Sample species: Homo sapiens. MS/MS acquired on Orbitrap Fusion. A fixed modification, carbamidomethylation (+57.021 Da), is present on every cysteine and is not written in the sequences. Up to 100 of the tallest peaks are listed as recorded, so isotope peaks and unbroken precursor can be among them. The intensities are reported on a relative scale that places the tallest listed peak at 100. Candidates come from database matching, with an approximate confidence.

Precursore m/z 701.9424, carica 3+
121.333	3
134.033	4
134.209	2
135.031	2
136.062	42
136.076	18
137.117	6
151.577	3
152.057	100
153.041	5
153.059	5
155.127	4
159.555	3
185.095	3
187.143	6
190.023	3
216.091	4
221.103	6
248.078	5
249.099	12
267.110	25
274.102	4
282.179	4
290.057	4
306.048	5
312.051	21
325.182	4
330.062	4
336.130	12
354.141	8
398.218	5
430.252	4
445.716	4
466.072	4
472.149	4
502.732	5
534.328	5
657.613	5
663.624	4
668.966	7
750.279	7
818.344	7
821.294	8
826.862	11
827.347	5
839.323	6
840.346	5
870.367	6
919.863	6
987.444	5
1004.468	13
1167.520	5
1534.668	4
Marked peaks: y1 at 155.127 | y3 at 398.218 | y4 at 534.328 | y5(2+) at 325.182 | y14(2+) at 827.347 | b2 at 267.110 | b3 at 354.141 | b8 at 839.323 | y1-H2O at 137.117 | y8-H3PO4(2+) at 445.716 | y9-H3PO4 at 1004.468 | y9-H3PO4(2+) at 502.732 | y10-H3PO4 at 1167.520 | y15-H3PO4(2+) at 826.862 | y16-H3PO4(2+) at 870.367 | b2-H2O at 249.099 | b3-H2O at 336.130 | b7-H2O at 750.279 | b8-H2O at 821.294 | int SDA at 274.102 | immonium Y at 136.076
Peptide matches: {"EHSPDSDAYNS(ph)GDDK(+8)NEK(+8)": 0.99}
Chemical formula: C68[13C]12H119N20[15N]4O40P; Monoisotopic mass: 2102.8037 Da; Precursor mass error: +0.8 ppm; Explained intensity: 37%; From protein: Zinc finger CCCH domain-containing protein 13 (ZC3H13, Q5T200); Position in protein: 843-860